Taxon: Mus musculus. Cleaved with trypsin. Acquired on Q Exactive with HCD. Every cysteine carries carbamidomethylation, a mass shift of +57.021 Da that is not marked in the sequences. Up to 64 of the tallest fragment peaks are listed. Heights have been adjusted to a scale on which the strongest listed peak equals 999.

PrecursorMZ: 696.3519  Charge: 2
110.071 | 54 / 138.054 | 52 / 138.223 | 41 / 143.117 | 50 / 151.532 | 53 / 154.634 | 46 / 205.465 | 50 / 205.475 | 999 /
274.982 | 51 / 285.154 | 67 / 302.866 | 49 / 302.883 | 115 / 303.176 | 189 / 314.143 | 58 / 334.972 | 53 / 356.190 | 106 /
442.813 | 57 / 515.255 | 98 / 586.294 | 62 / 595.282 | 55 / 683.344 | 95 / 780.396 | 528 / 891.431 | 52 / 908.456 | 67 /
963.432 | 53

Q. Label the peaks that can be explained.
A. 303.176 y2 +QR; 515.255 y4 +PD; 586.294 y5 +A; 683.344 y6 +P; 780.396 y7 +P; 908.456 y8 +Q; 285.154 b3 +GLN; 356.190 b4 +A; 891.431 y8-NH3; 595.282 b6-NH3; 143.117 a2; 314.143 internal-NAQ

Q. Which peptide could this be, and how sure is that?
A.
1) GLNAQQPPAPDQR 0.99